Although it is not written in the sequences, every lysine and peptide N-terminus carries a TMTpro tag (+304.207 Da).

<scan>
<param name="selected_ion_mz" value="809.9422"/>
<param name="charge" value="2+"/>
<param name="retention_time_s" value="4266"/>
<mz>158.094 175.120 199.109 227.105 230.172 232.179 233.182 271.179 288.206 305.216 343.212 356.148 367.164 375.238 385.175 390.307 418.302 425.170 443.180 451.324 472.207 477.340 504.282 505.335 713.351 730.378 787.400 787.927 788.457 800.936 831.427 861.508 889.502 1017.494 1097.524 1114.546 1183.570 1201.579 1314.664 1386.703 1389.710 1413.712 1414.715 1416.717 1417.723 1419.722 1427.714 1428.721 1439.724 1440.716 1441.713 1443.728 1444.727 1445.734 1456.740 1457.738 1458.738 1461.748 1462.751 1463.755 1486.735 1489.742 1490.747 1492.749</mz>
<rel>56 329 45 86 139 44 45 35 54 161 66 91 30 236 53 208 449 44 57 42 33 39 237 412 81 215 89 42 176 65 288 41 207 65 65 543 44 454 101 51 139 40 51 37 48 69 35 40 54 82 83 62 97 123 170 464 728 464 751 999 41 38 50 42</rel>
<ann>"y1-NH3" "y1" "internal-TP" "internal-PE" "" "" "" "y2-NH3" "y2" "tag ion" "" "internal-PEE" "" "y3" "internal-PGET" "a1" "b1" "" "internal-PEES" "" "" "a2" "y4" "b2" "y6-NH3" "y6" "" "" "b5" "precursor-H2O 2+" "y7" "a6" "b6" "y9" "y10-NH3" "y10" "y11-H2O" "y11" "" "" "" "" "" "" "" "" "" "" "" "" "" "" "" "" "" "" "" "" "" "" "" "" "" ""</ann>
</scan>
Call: LSPGETPEESLR
P(correct): 0.99
Other possibilities: none found
PTMs: only the fixed ones; Calculated mass: 1617.8535 Da; Mass error: +10.1 ppm; Explained intensity: 47%; Bonds covered: 9 of 11; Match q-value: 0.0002; Protein: Phostensin (Ppp1r18, Q8BQ30); Protein's organism: Mus musculus; Neutral mass: 1617.870 Da; Stretches of unproven order: G4-E5, P7-E8

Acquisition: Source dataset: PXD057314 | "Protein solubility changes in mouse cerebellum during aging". Sample species: Mus musculus. The study examines how protein solubility in mouse cerebellum changes with age, profiling soluble and insoluble (insolubilome) tissue fractions. Samples were pooled in one 18-plex TMT set, and each run is one basic pH reverse phase fraction of that pooled mix. Tissue fractions separated on short gels, in-gel trypsin digestion, TMT 18-plex labelling, pooling, basic pH RP offline fractionation, then nano C18 RP LC-MS/MS (90 min) on Orbitrap Exploris 480 in data-dependent HCD mode. Sample conditions: run type: fraction series; material: cerebellum; fraction: 42. Proteins were proteolysed with trypsin. Acquired on Orbitrap Exploris 480 with HCD.